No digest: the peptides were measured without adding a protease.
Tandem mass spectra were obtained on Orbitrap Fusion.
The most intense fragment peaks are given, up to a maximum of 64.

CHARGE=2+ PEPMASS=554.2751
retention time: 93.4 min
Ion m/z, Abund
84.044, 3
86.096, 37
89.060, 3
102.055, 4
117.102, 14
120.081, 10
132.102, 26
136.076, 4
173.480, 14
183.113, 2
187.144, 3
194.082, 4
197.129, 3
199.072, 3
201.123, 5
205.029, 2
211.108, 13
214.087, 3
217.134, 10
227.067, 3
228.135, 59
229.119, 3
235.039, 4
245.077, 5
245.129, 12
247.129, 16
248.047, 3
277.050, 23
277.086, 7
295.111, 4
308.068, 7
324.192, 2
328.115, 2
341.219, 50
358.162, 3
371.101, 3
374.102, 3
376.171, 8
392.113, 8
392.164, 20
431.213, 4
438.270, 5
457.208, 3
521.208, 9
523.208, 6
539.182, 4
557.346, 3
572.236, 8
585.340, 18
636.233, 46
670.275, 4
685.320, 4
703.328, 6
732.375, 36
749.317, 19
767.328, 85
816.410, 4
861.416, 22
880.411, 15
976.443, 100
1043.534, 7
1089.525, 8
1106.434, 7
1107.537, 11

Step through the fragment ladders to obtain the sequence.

From precursor m/z 554.2751 and charge 2+, the neutral mass comes to 1106.536 Da.

From a start of water plus a proton (19.018), the y ions read from the C-terminal end:
y1 132.102: +113.084 = L/I
y2 247.129: +115.027 = D
y3 376.171: +129.042 = E
y4 523.208: +147.037 = M(+15.99)
y5 670.275: +147.067 = F
y6 767.328: +97.053 = P
y7 880.411: +113.083 = L/I
Remainder from the last y ion to MH+: 227.13 = tentatively A + R, or L/I + N, or Q + V, order unknown

b-ion ladder, read starting at the N-terminus, from a single proton (1.007):
b2 228.135: +227.128 = tentatively A + R, or L/I + N, or Q + V, order unknown
b3 341.219: +113.084 = L/I
b4 438.270: +97.051 = P
b5 585.340: +147.070 = F
b6 732.375: +147.035 = M(+15.99)
b7 861.416: +129.041 = E
b8 976.443: +115.027 = D
MH+ minus water minus the last b ion: 113.09 = L/I

Putting the steps together: [227.128]LPFM(ox)EDL. This is not a full sequence. L is written for L/I.

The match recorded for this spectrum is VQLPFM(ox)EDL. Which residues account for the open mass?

Gap 227.128 -> VQ (227.127)
Its calculated mass is 1106.532 Da, and the precursor gives 1106.536.

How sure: 99%
Peak identities: 84.04 = E-H2O immonium, 86.10 = L/I immonium, 102.06 = E immonium, 120.08 = F immonium, 132.10 = y1, 211.11 = b2-NH3, 217.13 = internal PF-CO, 227.07 = internal ED-H2O, 228.14 = b2, 229.12 = y2-H2O, 245.08 = internal ED, 245.13 = internal PF, 247.13 = y2, 277.09 = internal M(ox)E, 295.11 = internal FM(ox), 324.19 = b3-NH3, 341.22 = b3, 358.16 = y3-H2O, 374.10 = internal M(ox)ED-H2O, 376.17 = y3, 392.11 = internal M(ox)ED, 392.16 = internal PFM(ox), 438.27 = b4, 521.21 = internal PFM(ox)E, 523.21 = y4, 539.18 = internal FM(ox)ED, 557.35 = a5, 585.34 = b5, 636.23 = internal PFM(ox)ED, 670.28 = y5, 703.33 = y6-CH4SO, 732.38 = b6, 749.32 = y6-H2O, 767.33 = y6, 816.41 = y7-CH4SO, 861.42 = b7, 880.41 = y7, 976.44 = b8, 1107.54 = prec